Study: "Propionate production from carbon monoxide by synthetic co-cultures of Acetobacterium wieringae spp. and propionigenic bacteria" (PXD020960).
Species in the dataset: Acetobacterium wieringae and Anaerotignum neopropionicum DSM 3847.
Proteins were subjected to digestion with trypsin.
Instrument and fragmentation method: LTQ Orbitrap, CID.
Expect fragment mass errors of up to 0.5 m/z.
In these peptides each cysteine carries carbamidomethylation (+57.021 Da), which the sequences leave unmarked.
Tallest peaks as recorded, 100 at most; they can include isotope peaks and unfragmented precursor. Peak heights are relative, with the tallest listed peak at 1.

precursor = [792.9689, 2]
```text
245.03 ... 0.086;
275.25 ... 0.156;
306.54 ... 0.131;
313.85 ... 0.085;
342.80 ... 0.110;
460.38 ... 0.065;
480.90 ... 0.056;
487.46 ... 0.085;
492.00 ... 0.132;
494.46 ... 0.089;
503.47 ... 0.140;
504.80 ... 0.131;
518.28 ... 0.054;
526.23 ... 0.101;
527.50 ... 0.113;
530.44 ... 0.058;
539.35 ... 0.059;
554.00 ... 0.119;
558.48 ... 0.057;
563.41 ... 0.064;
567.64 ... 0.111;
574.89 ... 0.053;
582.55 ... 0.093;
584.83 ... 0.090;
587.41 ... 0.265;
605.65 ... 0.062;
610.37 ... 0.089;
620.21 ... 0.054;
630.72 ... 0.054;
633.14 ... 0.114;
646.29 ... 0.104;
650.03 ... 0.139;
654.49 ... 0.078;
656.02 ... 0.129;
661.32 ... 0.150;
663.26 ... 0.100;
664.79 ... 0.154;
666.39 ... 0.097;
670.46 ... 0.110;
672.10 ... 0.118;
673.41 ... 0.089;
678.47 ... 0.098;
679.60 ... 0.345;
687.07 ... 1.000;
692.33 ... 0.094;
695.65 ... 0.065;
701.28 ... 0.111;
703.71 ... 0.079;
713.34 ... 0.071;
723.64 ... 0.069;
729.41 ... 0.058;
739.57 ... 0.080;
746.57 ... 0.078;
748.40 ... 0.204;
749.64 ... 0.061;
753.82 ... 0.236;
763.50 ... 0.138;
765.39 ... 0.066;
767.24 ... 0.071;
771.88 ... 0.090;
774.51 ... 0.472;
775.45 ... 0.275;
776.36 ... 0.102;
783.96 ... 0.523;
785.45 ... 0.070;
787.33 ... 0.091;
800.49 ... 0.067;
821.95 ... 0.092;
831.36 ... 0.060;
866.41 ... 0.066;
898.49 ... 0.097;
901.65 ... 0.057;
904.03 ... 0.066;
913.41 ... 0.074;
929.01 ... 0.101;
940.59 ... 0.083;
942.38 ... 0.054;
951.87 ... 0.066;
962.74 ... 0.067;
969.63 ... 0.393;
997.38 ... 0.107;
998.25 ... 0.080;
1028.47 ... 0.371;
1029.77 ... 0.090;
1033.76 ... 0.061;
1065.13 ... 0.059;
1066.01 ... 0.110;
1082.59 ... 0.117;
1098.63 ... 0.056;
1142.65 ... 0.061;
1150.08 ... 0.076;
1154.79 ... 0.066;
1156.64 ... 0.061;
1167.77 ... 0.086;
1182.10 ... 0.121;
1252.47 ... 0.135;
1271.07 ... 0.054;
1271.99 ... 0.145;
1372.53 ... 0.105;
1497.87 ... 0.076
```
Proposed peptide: VITDKDILALVEQK
Posterior probability: 99%
Formula: C71H125N17O23
Calculated mass: 1583.9134 Da
Error: +6.2 ppm
Bonds covered: 9 of 13
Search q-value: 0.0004
Measured neutral mass: 1583.923 Da
Residues whose order the peaks leave open: V1-I2, D6-I7, V11-E12, Q13-K14
Ions assigned:
275.25  y2
503.47  y4
800.49  y7
1028.47  y9
1156.64  y10
1271.99  y11
687.07  y12²⁺
785.45  b7
898.49  b8
969.63  b9
1082.59  b10
670.46  y6-NH3
539.35  b5-H2O
654.49  b6-H2O
783.96  parent-H2O²⁺